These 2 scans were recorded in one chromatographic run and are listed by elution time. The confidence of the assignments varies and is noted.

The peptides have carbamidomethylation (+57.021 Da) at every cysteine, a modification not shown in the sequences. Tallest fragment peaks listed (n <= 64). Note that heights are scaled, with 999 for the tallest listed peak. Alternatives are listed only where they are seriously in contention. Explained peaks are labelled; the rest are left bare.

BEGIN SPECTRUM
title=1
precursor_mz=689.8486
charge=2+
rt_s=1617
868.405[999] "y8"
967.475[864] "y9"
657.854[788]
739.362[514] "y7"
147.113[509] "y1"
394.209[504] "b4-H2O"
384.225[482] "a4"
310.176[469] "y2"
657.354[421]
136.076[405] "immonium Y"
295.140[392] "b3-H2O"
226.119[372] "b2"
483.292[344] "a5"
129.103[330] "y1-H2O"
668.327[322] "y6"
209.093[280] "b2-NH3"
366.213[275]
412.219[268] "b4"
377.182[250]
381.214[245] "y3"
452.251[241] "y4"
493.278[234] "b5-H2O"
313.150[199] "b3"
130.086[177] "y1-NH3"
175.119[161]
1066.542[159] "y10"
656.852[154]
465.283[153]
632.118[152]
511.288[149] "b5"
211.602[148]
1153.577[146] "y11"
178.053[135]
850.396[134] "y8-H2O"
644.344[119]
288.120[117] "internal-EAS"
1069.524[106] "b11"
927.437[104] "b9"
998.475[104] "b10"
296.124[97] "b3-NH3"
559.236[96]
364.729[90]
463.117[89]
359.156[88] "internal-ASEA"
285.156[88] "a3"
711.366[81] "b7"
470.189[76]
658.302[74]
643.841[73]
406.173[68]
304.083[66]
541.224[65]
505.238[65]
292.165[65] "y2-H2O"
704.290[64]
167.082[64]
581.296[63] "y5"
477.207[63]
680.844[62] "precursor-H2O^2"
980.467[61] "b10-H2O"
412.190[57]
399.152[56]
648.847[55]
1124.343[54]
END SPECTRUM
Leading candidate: KN(-nh3)SVVEASEAAYK, probability 70%

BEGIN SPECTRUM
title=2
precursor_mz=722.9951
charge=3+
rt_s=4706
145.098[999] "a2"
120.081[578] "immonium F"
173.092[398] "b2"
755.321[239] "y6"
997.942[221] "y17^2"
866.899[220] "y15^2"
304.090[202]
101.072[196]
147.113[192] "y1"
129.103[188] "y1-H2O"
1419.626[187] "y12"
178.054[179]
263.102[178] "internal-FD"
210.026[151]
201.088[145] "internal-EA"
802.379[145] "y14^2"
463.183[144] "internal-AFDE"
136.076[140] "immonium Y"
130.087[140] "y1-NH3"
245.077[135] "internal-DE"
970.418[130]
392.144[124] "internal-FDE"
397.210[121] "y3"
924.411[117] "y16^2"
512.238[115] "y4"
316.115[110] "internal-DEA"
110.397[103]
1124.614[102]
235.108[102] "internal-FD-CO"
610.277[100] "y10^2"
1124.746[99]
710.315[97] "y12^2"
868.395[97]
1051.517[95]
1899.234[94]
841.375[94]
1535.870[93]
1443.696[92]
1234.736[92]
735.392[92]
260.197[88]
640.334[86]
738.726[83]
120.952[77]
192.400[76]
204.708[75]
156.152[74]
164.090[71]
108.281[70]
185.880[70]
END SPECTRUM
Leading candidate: TAFDEAIAELDTLNEDSYK and a sodium ion in place of a proton (+21.982 Da), position not fixed by the fragments, probability 90%

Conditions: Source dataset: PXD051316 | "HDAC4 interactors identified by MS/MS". Sample organism: Homo sapiens. Lysates of SK-LMS-1 cells expressing HDAC4-GFP pulled down with GFP-Trap magnetic agarose, eluted in Laemmli buffer, SDS-PAGE, in-gel trypsin digestion, nano UHPLC-MS/MS Top20 DDA, MaxQuant search. Sample conditions: strain: SK-LMS-1; material: cell lysate; genotype: HDAC4-GFP expression; treatment: HDAC4-GFP pull-down (GFP-Trap beads); extract: immunoprecipitate, in-gel trypsin digest; method: nano LC-MS/MS, Top20 data-dependent acquisition. Protease used: trypsin. The fragments were produced by HCD.